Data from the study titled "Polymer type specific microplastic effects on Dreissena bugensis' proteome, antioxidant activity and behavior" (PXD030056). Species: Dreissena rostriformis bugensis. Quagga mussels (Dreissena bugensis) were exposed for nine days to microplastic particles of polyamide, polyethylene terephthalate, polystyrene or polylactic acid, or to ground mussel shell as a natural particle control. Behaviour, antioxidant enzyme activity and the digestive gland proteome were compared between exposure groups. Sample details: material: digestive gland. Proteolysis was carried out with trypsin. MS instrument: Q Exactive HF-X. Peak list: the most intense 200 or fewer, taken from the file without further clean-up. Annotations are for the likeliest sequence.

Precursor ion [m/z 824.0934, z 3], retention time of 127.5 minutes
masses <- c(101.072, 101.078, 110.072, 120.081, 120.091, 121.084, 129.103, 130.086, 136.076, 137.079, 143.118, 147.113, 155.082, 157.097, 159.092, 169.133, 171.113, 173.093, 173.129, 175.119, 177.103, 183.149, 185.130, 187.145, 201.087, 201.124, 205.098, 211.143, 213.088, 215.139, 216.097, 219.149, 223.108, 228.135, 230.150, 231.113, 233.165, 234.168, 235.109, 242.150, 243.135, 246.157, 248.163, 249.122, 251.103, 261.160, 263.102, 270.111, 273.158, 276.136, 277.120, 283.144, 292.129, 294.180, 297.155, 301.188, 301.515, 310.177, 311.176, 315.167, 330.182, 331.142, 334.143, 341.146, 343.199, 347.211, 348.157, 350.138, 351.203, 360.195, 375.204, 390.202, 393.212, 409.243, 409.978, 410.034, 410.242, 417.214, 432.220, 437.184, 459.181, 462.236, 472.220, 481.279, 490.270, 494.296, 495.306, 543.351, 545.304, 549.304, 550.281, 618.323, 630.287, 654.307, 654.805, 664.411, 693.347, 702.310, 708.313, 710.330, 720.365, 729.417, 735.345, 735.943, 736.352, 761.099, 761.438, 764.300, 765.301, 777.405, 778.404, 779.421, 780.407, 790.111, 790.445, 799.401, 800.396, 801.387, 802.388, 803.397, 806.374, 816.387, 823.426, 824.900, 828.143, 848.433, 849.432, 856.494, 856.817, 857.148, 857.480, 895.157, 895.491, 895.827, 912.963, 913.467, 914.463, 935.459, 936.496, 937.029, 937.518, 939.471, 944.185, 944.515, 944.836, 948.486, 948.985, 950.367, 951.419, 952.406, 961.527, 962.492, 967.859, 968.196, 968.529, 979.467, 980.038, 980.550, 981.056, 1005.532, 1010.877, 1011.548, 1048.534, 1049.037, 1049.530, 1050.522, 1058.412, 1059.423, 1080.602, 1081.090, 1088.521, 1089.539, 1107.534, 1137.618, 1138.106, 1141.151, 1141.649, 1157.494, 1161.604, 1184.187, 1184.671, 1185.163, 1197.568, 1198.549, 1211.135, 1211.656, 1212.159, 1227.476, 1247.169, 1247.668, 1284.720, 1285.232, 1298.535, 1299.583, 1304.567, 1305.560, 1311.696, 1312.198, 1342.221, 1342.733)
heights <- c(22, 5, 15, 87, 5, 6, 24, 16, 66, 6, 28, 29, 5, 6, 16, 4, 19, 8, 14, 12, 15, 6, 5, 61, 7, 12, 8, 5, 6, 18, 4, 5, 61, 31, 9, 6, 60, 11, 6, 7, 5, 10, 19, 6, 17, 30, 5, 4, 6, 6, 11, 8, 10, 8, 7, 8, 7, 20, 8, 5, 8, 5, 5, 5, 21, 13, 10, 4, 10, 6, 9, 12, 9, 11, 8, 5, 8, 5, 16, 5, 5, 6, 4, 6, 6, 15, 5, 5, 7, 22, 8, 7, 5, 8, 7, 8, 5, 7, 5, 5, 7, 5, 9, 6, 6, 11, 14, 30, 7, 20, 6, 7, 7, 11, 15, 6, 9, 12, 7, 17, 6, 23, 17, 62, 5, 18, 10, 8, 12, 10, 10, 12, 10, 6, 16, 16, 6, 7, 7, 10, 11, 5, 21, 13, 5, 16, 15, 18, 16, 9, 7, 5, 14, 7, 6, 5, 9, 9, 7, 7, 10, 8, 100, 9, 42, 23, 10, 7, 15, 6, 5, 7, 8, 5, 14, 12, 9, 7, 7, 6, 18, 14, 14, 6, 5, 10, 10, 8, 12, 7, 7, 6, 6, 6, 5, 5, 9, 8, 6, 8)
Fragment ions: 1048.534 y10, 120.081 imm(F), 1049.530 y10 iso1, 228.135 b3, 147.113 y1, 143.118 a2, 129.103 y1-H2O, 101.072 imm(Q), 248.163 y2, 171.113 b2, 948.486 y19++, 913.467 y18++ iso1, 130.086 y1-NH3, 912.963 y18++, 110.072 imm(H), 948.985 y19++ iso1, 494.296 y4, 347.211 a4, 292.129 GFS internal, 375.204 b4, 230.150 y2-H2O, 664.411 y6, 242.150 IAG internal, 779.421 y7, 1161.604 y11, 780.407 b17-NH3++, 121.084 imm(F) iso1, 799.401 y15++, 462.236 b5, 939.471 y19-H2O++, 270.111 PGD internal
Top hit: GLGFSIAGGIGNQHIPGDDGIFVTK
Confidence: strong
Calculated mass: 2469.2652 Da; Mass error: -2.8 ppm; Intensity explained: 25%; Bond coverage: 14 of 24; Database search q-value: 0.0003; Order not shown by the fragments: G1-L2, G8-I10, G11-H14, P16-D18, G20-I21, F22-V23